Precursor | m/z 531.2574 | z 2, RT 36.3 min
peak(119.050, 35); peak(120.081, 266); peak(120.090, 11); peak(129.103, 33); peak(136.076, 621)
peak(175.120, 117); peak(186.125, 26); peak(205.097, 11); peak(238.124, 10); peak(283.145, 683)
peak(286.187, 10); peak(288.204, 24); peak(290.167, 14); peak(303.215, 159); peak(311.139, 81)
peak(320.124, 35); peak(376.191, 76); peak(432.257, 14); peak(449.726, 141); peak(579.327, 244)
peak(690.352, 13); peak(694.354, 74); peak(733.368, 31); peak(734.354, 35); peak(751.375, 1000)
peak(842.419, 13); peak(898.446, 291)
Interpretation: YFGDFEKR
Match probability: 99%
Chemical formula: C50H68N12O14
Theoretical neutral mass: 1060.4978 Da
Bond coverage: 7 of 7
Protein: DNA polymerase beta (POLB, P06746)
Position in protein: 142-149
Observed mass: 1060.500 Da
Order taken from the database: none
Interpreted peaks: 751.375 is y6, 283.145 is a2, 136.076 is imm Y, 898.446 is y7, 120.081 is imm F, 579.327 is y4, 303.215 is y2, 449.726 is y7^2+, 175.120 is y1, 311.139 is b2, 376.191 is y6^2+, 694.354 is y5, 734.354 is y6-NH3, 320.124 is internal FGD, 733.368 is y6-H2O, 432.257 is y3, 290.167 is y4^2+, 205.097 is internal FG, 286.187 is y2-NH3

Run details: The sample was prepared from Homo sapiens. The peptides result from digestion with trypsin. Frag. method: HCD.